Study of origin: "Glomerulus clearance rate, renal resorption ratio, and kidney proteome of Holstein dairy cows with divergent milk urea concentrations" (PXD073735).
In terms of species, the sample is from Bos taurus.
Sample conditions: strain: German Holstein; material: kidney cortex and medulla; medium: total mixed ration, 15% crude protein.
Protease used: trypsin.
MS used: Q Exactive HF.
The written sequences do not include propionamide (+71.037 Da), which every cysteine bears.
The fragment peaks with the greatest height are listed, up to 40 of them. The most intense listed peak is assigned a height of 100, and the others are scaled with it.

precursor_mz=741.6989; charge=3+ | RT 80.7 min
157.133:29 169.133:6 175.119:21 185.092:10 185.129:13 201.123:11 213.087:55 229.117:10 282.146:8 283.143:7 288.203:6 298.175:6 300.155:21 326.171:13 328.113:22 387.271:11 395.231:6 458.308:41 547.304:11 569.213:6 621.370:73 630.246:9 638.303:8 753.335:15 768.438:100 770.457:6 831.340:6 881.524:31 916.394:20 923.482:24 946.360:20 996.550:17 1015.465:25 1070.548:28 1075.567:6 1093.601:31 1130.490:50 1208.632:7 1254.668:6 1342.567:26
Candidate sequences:
1. ALGQMHDYVDPDIFYAVIR, 0.99
PTMs: none | Error: -3.7 ppm | Backbone bonds with an ion: 14 of 18 | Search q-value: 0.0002 | Termini: one end was not made by the enzyme | Order taken from the database: A1-L2, G3-H6
Ions assigned: 157.133 -> a2, 175.119 -> y1, 185.092 -> int(DP-CO), 185.129 -> b2, 201.123 -> int(DI-CO), 213.087 -> int(DP), 229.117 -> int(DI), 288.203 -> y2, 326.171 -> int(PDI), 328.113 -> int(DPD), 387.271 -> y3, 458.308 -> y4, 547.304 -> y9++, 621.370 -> y5, 638.303 -> b6, 753.335 -> b7, 768.438 -> y6, 881.524 -> y7, 916.394 -> b8, 996.550 -> y8, 1015.465 -> b9, 1093.601 -> y9, 1130.490 -> b10, 1208.632 -> y10, 1342.567 -> b12